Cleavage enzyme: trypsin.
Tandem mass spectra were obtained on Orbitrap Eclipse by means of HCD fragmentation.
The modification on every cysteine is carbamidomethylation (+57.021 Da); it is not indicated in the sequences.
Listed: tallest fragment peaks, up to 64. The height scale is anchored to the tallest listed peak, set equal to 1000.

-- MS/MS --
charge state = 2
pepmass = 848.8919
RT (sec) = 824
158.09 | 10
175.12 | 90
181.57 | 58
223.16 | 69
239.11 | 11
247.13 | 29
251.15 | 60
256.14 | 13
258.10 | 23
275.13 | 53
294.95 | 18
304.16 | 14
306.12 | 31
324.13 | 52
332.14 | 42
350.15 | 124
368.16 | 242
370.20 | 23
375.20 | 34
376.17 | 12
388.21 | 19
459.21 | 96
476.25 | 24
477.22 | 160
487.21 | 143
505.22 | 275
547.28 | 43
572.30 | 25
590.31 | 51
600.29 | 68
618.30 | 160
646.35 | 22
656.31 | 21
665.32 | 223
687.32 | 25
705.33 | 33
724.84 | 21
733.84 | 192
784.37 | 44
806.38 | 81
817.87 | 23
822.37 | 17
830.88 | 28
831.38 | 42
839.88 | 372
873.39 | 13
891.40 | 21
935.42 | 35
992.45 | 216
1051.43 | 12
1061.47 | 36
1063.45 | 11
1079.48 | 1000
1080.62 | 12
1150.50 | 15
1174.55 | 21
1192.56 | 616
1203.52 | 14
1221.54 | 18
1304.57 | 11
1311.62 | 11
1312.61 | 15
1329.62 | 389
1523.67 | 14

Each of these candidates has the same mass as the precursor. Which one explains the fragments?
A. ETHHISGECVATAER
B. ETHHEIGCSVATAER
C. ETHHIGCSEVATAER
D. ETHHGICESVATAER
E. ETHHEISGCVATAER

Selected: A, ETHHISGECVATAER. Count the b and y ions that match: 23 for A, 16 for B, 18 for C, 16 for D and 18 for E.

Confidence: near certain
Peaks accounted for: 158.09: y1-NH3, 175.12: y1, 223.16: HI-CO internal, 239.11: TH internal, 247.13: HH-CO internal, 251.15: HI internal, 275.13: HH internal, 304.16: y2, 350.15: b3-H2O, 368.16: b3, 375.20: y3, 376.17: THH internal, 388.21: HHI internal, 476.25: y4, 477.22: a4, 487.21: b4-H2O, 505.22: b4, 547.28: y5, 590.31: a5, 600.29: b5-H2O, 618.30: b5, 646.35: y6, 656.31: y12-H2O²⁺, 665.32: y12²⁺, 687.32: b6-H2O, 705.33: b6, 724.84: y13-H2O²⁺, 733.84: y13²⁺, 784.37: y14²⁺, 806.38: y7, 839.88: precursor-H2O²⁺, 873.39: b8-H2O, 891.40: b8, 935.42: y8, 992.45: y9, 1051.43: b9, 1061.47: y10-H2O, 1079.48: y10, 1150.50: b10, 1174.55: y11-H2O, 1192.56: y11, 1203.52: b11-H2O, 1221.54: b11, 1304.57: b12-H2O, 1311.62: y12-H2O, 1312.61: y12-NH3, 1329.62: y12